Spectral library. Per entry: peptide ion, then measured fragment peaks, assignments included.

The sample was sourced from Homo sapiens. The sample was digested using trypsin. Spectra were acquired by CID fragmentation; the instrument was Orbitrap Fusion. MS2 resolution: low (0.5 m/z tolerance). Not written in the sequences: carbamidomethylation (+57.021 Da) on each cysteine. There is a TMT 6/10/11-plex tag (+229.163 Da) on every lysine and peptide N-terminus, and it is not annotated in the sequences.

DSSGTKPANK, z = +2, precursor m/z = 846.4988
345.2; 13 b(1)+
376.3; 11 y(1)+
432.2; 6 b(2)+
490.2; 10 y(2)+
491.2; 6
508.4; 9 y(5)++
518.0; 6
558.9; 8 y(6)++
587.3; 8 y(7)++
601.8; 5
640.5; 5
658.4; 77 y(4)+
659.4; 36 y(4)+ M+1
666.2; 8
674.4; 100 y(9)++
675.0; 90
690.4; 6
691.4; 6
714.0; 5
750.3; 6
759.0; 9
768.1; 44
769.3; 19
801.7; 5
802.5; 5
809.7; 6
815.3; 7
817.4; 7
819.1; 6
824.4; 19
828.9; 26
829.6; 7
830.5; 10
832.0; 14
837.8; 72 parent-H2O++
838.5; 25 parent-NH3++
914.7; 5
973.2; 5
990.5; 5
1006.6; 5 a(6)+
1015.5; 9 y(5)+
1016.6; 12 b(6)-H2O+
1034.6; 47 b(6)+
1035.6; 27 b(6)+ M+1
1173.7; 7 y(7)+
1174.7; 5
1191.7; 6
1203.7; 6
1260.7; 5 y(8)+
1316.8; 13 b(9)+
1317.7; 8 b(9)+ M+1
1334.7; 6
1347.8; 18 y(9)+
1348.7; 8 y(9)+ M+1
1445.9; 5
1462.9; 8
1463.9; 6
1517.9; 7
1519.1; 5
1533.8; 8
1534.9; 40
1535.9; 28
1536.9; 18
1538.0; 17
Estimated probability: 99%

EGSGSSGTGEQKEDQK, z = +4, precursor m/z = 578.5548
345.2; 6
376.3; 15 y(1)+
376.9; 3
412.0; 5
458.4; 7
466.3; 6
466.9; 4
474.2; 4
485.4; 3
497.3; 7
504.3; 18 y(2)+
505.3; 3 y(2)+ M+1
508.0; 4
515.8; 8
517.3; 3
519.1; 4
520.9; 15
522.1; 19
526.8; 5
530.9; 10 b(10)-H2O++
531.7; 7
539.8; 7
540.9; 4
545.5; 8
546.4; 4
547.4; 24
550.1; 4
553.3; 5
553.9; 6
557.3; 8
559.1; 13
560.1; 12
561.4; 15
562.2; 5
565.1; 19
565.9; 13
569.9; 100
570.8; 5
573.1; 3
594.8; 6
597.4; 19
603.3; 7
604.0; 5
617.2; 9
618.0; 5
619.4; 9 y(3)+
620.4; 3 y(3)+ M+1
640.1; 6
646.3; 5
647.3; 5
660.4; 8
681.7; 7
682.6; 4
683.2; 4
701.7; 3
710.5; 11 y(8)++
730.4; 3
734.3; 4 b(6)+
748.5; 5 y(4)+
749.3; 3 y(4)+ M+1
761.4; 3
782.4; 4
893.0; 3
904.4; 3
Estimated probability: 99%

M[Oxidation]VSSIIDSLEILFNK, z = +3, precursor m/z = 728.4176
230.1; 3
313.3; 3
376.3; 18 y(1)+
377.2; 3
472.1; 2
473.3; 8 y(2)-NH3+
489.4; 4
490.4; 45 y(2)+
491.3; 12 y(2)+ M+1
531.1; 4
540.0; 2 b(8)++
587.5; 14 b(9)-H2O++
588.4; 3
596.5; 16 b(9)++
603.4; 8
614.3; 2
619.5; 5
620.4; 10 y(3)-NH3+
621.4; 3 y(3)-NH3+ M+1
626.1; 3
637.4; 60 y(3)+
638.4; 13 y(3)+ M+1
639.3; 2
643.3; 3
652.1; 4
660.9; 30 b(10)++
661.5; 20
662.3; 3
671.0; 3
672.8; 2
675.7; 3
693.6; 2
701.5; 24
702.2; 2
704.3; 2
710.5; 6
714.9; 4
716.8; 5
717.5; 80 b(11)++
718.6; 5
719.7; 7
722.5; 8
743.9; 3
750.5; 16 y(4)+
751.5; 5 y(4)+ M+1
756.0; 8
763.5; 5 b(5)+
774.0; 100 b(12)++
774.9; 14
791.6; 5
839.7; 3
840.5; 3
847.7; 40 b(13)++
848.5; 8
863.6; 5 y(5)+
876.6; 5 b(6)+
895.9; 5
896.7; 6
899.7; 3
904.5; 9 b(14)++ or y(14)++
991.5; 5 b(7)+
992.6; 3
993.6; 2
1320.8; 3 b(10)+
Estimated probability: 99%